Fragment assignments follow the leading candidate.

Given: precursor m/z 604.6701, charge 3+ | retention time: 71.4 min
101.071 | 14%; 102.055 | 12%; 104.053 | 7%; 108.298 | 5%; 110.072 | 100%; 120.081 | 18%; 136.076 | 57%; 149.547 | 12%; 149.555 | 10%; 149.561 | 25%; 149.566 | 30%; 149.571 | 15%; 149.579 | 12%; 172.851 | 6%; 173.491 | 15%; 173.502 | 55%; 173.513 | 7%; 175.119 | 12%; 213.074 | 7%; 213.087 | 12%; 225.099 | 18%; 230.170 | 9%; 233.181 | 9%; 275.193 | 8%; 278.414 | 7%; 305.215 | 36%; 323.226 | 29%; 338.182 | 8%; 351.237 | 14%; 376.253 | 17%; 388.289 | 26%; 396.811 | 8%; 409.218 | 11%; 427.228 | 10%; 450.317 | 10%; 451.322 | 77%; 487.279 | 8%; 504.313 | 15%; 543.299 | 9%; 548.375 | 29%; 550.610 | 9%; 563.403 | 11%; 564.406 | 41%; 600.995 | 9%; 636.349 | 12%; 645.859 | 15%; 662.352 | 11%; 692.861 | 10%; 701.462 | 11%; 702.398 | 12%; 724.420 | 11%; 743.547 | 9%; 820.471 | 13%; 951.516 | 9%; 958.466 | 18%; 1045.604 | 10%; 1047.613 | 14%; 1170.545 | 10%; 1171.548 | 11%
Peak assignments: y1+ 451.322, y2+ 564.406, y3+ 701.462, y3++ 351.237, y8++ 645.859, y9++ 702.398, y11+++ 543.299, b4+ 409.218, b6+ 636.349, b8+ 820.471, b9+ 951.516, int(SHL) 338.182, imm. M 104.053, imm. H 110.072, whole tag 305.215
Best match: LASHLNLAMC[Carbamidomethyl]HLK[TMTpro]
Match confidence: very high, 99%
Modifications: carbamidomethylation on C10 and a TMTpro tag on K13; Formula: C73[13C]7H135N21[15N]2O20S2; Monoisotopic mass: 1810.9871 Da; Precursor error: +0.8 ppm; Organism: Mus musculus; Stretches of unproven order: L1-A2, S3-H4, L7-A8

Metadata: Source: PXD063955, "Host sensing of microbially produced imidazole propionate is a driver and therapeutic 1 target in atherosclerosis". Species: Mus musculus. The protein sample was treated with trypsin for digestion. Which instrument and fragmentation? Orbitrap Fusion and HCD.